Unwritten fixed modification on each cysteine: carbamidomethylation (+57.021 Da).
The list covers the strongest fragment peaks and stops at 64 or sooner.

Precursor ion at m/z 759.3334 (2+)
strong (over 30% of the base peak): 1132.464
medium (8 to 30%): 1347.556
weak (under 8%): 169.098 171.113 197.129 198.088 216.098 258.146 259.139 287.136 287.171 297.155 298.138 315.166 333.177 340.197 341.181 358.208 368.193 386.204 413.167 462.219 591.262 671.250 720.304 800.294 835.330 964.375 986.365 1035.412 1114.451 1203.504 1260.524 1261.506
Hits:
#1 VASGAPAEDEEEGEK 99%
Chemical formula: C61H96N16O29 | Error: -0.4 ppm | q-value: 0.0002 | Measured neutral mass: 1516.652 Da | Stretches of unproven order: V1-A2, G13-K15
Peak assignments:
  333.177 y(3)+ +GEK
  462.219 y(4)+ +E
  591.262 y(5)+ +E
  720.304 y(6)+ +E
  835.330 y(7)+ +D
  964.375 y(8)+ +E
  1035.412 y(9)+ +A
  1132.464 y(10)+ +P
  1203.504 y(11)+ +A
  1260.524 y(12)+ +G
  1347.556 y(13)+ +S
  171.113 b(2)+ +VA
  258.146 b(3)+ +S
  315.166 b(4)+ +G
  386.204 b(5)+ +A
  1114.451 y(10)-H2O+
  297.155 b(4)-H2O+
  368.193 b(5)-H2O+
  287.171 a(4)+
  358.208 a(5)+
  169.098 int AP
  198.088 int ASG-H2O
  216.098 int ASG
  287.136 int ASGA
  298.138 int PAE
  413.167 int PAED
  671.250 int PAEDEE

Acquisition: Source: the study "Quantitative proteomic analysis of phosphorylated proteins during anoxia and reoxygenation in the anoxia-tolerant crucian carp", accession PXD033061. This sample is of Carassius carassius origin. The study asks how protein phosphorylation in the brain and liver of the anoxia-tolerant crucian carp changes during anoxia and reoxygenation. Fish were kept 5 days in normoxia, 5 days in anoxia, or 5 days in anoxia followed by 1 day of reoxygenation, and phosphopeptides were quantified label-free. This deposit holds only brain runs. Sample conditions: material: brain; extract: phosphopeptides (TiO2 enrichment). Digestion of the proteins employed trypsin. Data were collected on Q Exactive.